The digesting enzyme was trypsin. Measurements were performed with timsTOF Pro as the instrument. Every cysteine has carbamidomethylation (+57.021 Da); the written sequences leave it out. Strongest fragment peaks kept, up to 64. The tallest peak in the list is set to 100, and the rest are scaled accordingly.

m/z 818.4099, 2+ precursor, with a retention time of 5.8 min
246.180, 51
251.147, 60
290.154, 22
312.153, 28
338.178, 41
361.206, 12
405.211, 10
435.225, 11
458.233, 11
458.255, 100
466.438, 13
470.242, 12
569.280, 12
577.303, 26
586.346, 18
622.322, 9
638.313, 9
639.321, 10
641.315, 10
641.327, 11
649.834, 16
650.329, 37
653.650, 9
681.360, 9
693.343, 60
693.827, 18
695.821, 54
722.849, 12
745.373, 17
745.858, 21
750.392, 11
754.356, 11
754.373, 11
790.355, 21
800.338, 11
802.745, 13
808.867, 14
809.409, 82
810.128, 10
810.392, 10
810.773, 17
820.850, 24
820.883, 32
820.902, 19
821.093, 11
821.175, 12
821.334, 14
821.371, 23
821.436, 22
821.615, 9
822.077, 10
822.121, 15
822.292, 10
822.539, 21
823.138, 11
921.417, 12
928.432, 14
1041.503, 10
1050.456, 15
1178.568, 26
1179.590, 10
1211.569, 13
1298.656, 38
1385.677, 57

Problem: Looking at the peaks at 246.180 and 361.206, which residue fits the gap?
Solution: The observed gap, 115.026, agrees with the residue mass of aspartate (D), 115.027.

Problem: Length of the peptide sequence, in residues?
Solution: 15 residues.

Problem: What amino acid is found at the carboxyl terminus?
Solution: Lysine, written K.

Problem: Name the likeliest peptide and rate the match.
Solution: HLSPAASQEEKPDVK
Certainty: confident, 99%

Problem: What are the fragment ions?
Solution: 458.255 y4, 809.409 precursor-H2O²⁺, 693.343 y13²⁺, 251.147 b2, 1385.677 y13, 695.821 b13²⁺, 246.180 y2, 338.178 b3, 1298.656 y12, 312.153 internal PDV, 577.303 b6, 1178.568 b11, 586.346 y5, 745.373 b14²⁺, 649.834 y12²⁺, 1050.456 b10, 921.417 b9, 361.206 y3, 435.225 b4, 1041.503 y9-H2O, 641.315 y12-NH3²⁺, 638.313 b12²⁺